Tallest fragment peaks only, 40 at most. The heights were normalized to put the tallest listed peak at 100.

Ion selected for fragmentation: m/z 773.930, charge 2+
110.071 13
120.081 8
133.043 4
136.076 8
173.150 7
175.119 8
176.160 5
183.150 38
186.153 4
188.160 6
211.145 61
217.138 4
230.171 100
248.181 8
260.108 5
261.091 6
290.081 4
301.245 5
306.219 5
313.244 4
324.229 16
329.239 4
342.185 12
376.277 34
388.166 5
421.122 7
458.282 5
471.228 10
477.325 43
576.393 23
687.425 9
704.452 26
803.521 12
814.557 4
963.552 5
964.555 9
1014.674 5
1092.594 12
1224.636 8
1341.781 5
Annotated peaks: y1+ = 376.277, y2+ = 477.325, y3+ = 576.393, y4+ = 704.452, y5+ = 803.521, y6+ = 963.552, y7+ = 1092.594, b2+ = 211.145, b3+ = 324.229, y4-NH3+ = 687.425, b3-H2O+ = 306.219, a2+ = 183.150, internal-C[Carbamidomethyl]V = 260.108, internal-ME = 261.091, internal-EC[Carbamidomethyl] = 290.081, internal-PLM = 342.185, internal-C[Carbamidomethyl]VQ = 388.166, internal-MEC[Carbamidomethyl] = 421.122, internal-PLME = 471.228, immonium C(cam) = 133.043, whole tag = 230.171
Sequence: LPLMEC[Carbamidomethyl]VQVTK[TMT6plex]
Confidence: confident
Mods: carbamidomethylation on C6 and a TMT 6/10/11-plex tag on K11; Molecular formula: C65[13C]4H120N15[15N]O19S2; Calculated mass: 1545.8462 Da; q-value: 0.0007; Residues the ladder does not order: L1-P2

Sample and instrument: Organism of origin: Homo sapiens. Sample conditions: strain: iPSC line with NKX2-1 GFP and SFTPC tdTomato reporters; material: iPSC-derived alveolar epithelial type 2 cells; genotype: doxycycline-inducible KRAS G12D in AAVS1; extract: whole proteome; tmt mix: doxycycline vs vehicle. Enzymatic digestion was performed using trypsin. MS/MS acquired on Q Exactive HF-X. Where isotope peaks gave a fragment's charge, it was converted to its singly charged m/z.